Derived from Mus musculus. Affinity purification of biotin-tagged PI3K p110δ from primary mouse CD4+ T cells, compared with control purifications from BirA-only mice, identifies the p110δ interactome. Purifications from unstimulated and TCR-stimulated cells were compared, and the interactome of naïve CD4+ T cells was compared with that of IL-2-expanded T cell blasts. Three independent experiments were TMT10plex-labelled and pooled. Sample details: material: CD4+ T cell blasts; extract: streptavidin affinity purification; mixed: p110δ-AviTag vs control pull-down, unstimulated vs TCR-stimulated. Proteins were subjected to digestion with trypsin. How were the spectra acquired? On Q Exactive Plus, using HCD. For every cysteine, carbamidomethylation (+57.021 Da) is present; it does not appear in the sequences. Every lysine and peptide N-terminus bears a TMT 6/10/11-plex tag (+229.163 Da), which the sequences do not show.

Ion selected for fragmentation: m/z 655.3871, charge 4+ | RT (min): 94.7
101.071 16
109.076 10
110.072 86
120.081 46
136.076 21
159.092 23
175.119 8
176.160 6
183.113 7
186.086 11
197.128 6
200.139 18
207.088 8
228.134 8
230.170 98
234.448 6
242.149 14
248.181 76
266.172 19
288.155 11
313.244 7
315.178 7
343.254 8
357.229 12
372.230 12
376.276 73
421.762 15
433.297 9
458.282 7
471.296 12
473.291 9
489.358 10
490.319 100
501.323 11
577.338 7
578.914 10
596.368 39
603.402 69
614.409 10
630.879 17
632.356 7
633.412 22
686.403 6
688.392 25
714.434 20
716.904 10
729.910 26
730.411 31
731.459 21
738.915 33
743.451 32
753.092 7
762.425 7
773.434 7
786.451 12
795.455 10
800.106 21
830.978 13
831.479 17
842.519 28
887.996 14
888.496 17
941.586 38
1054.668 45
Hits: {"TGLIEVVLHS[-18.0106]DTIANIQLNK": 0.85}
Mods: dehydration on S10
Formula: C112[13C]8H202N28[15N]2O34
Calculated monoisotopic mass: 2617.5209 Da
Error: -0.6 ppm
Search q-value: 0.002
Order not fixed by the main ion series: T1-L3
What each peak is:
101.071 16 Imm-Q
109.076 10 ?
110.072 86 Imm-H
120.081 46 ?
136.076 21 ?
159.092 23 ?
175.119 8 ?
176.160 6 ?
183.113 7 ?
186.086 11 internal AN
197.128 6 ?
200.139 18 internal NI-CO
207.088 8 internal HS[-18.0106]
228.134 8 internal NI
230.170 98 whole tag
234.448 6 ?
242.149 14 internal IQ
248.181 76 ?
266.172 19 ?
288.155 11 ?
313.244 7 ?
315.178 7 ?
343.254 8 ?
357.229 12 ?
372.230 12 ?
376.276 73 y1
421.762 15 ?
433.297 9 ?
458.282 7 ?
471.296 12 ?
473.291 9 y2-NH3
489.358 10 ?
490.319 100 y2
501.323 11 b3
577.338 7 ?
578.914 10 ?
596.368 39 b9(2+)
603.402 69 y3
614.409 10 b4
630.879 17 b10(2+)
632.356 7 ?
633.412 22 ?
686.403 6 ?
688.392 25 b11(2+)
714.434 20 y4-NH3
716.904 10 ?
729.910 26 b12-H2O(2+)
730.411 31 b12-H2O(2+) isotope
731.459 21 y4
738.915 33 b12(2+)
743.451 32 b5
753.092 7 ?
762.425 7 ?
773.434 7 ?
786.451 12 b13-H2O(2+)
795.455 10 b13(2+)
800.106 21 ?
830.978 13 b14(2+)
831.479 17 b14(2+) isotope
842.519 28 b6
887.996 14 b15(2+)
888.496 17 b15(2+) isotope
941.586 38 b7
1054.668 45 b8